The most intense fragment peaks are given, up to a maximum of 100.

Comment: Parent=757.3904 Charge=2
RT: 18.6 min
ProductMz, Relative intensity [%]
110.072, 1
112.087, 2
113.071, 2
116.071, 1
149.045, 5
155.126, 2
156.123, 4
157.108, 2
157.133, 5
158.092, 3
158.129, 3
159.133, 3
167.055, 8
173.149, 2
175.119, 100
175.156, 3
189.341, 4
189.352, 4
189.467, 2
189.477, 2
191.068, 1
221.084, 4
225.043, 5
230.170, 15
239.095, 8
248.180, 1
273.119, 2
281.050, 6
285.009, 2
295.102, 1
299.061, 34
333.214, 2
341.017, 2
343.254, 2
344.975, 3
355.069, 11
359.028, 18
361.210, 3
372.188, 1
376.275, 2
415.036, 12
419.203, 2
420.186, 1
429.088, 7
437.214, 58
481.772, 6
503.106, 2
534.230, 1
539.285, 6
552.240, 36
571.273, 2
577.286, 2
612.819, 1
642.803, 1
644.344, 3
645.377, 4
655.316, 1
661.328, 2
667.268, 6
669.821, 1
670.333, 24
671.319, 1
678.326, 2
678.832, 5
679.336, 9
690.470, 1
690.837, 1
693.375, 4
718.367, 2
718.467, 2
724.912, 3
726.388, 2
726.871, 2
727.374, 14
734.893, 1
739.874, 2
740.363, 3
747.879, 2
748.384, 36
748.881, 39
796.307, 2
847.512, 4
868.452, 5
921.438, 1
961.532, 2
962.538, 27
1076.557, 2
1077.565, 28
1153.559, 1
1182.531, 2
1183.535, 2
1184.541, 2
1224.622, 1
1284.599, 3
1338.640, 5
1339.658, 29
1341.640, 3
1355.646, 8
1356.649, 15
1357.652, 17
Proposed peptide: (tmt)-MK(tmt)EDDFDR
Confidence: very high
Elemental formula: C59[13C]8H106N14[15N]2O21S
Mass error: +0.9 ppm
Intensity explained: 59%
Cleavages seen: 7 of 7
Measured neutral mass: 1512.766 Da
Residues the ladder does not order: none
Peak annotations: 112.087 Imm-R-NH3, 157.108 y1-H2O, 158.092 y1-NH3, 175.119 y1, 230.170 cleaved tag, 273.119 y2-NH3, 333.214 a1, 361.210 b1, 419.203 y3-H2O, 420.186 y3-NH3, 437.214 y3, 481.772 b4^2, 534.230 y4-H2O, 539.285 b5^2, 552.240 y4, 577.286 y7^2, 612.819 b6^2, 661.328 b7-H2O^2, 667.268 y5, 670.333 b7^2, 690.470 a2, 718.467 b2, 748.384 precursor-H2O^2, 748.881 precursor-NH3^2, 796.307 y6, 847.512 b3, 962.538 b4, 1077.565 b5, 1153.559 y7, 1224.622 b6, 1339.658 b7

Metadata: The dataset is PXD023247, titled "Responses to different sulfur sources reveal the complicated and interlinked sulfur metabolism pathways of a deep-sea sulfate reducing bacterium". In terms of species, the sample is from Oceanidesulfovibrio marinus. Recorded for this sample: run type: fraction series; strain: CS1; material: cells. The digesting enzyme was trypsin. Instrument: Q Exactive Plus, HCD.